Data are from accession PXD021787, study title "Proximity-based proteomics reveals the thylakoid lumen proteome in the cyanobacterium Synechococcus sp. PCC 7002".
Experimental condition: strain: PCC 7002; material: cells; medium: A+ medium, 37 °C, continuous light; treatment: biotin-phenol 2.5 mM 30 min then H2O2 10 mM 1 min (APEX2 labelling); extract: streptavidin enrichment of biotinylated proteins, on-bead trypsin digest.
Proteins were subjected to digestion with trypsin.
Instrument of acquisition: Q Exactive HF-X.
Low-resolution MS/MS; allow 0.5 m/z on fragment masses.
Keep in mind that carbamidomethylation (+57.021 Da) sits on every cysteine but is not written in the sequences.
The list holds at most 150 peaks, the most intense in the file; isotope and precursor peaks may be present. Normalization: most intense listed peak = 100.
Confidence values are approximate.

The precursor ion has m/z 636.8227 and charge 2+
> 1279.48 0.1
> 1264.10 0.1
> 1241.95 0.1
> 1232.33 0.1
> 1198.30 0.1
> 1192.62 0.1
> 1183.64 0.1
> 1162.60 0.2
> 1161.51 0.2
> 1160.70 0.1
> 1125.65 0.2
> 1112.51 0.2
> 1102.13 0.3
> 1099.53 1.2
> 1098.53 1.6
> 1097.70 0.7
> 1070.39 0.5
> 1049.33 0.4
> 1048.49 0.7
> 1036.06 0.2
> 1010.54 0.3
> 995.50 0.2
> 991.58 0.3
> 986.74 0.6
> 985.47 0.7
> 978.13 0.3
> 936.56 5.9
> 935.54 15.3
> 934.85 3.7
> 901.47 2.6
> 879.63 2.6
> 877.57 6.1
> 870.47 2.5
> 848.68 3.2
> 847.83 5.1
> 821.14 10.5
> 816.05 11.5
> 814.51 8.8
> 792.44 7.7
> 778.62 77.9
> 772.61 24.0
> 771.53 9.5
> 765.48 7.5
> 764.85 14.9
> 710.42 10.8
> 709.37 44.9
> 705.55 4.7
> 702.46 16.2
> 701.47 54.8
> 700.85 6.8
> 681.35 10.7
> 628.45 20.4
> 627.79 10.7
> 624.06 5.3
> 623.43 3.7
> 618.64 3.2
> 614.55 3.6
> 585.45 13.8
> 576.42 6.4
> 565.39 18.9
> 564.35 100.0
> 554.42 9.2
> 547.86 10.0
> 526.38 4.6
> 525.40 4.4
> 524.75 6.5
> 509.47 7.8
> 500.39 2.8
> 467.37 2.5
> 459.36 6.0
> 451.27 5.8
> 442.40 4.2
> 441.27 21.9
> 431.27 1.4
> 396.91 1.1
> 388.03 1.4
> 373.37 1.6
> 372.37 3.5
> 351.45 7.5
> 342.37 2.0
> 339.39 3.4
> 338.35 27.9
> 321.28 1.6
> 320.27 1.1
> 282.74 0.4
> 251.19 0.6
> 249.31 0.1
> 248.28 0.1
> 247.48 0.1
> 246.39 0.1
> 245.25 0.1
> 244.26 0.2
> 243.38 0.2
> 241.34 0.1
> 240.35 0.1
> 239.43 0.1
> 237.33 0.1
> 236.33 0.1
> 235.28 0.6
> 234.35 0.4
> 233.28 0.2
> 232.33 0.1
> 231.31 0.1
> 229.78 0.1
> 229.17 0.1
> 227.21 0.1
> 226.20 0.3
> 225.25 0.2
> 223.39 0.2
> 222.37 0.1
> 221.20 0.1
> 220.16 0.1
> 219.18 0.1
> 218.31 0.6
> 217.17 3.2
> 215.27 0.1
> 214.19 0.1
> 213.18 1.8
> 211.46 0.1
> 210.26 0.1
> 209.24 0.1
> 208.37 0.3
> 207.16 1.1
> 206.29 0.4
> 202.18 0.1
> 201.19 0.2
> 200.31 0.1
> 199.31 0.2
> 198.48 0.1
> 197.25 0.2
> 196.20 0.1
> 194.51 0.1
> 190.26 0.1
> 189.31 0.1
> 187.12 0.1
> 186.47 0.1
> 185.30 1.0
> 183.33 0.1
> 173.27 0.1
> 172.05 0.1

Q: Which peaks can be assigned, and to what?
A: 338.35 = y2 +YR | 467.37 = y3 +E | 564.35 = y4 +P | 701.47 = y5 +H | 351.45 = y5(2+) | 814.51 = y6 +I | 901.47 = y7 +S | 451.27 = y7(2+) | 524.75 = y8(2+) +F | 372.37 = b3 +[-17.0265]-QLF | 459.36 = b4 +S | 709.37 = b6 +IH | 935.54 = b8 +PE | 441.27 = b4-H2O | 554.42 = b5-H2O | 681.35 = a6 | 627.79 = precursor-H2O(2+) | 565.39 = y4+i | 702.46 = y5+i | 710.42 = b6+i | 936.56 = b8+i

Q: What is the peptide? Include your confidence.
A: [-17.0265]-QLFSIHPEYR 0.99

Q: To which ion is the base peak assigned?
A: The identity of the m/z 564.35 peak is y4: the last 4 residues (PEYR), charge 1+.

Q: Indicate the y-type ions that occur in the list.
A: y2, y3, y4, y5, y6, y7 and y8.

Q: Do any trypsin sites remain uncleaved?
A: Missed cleavages: none.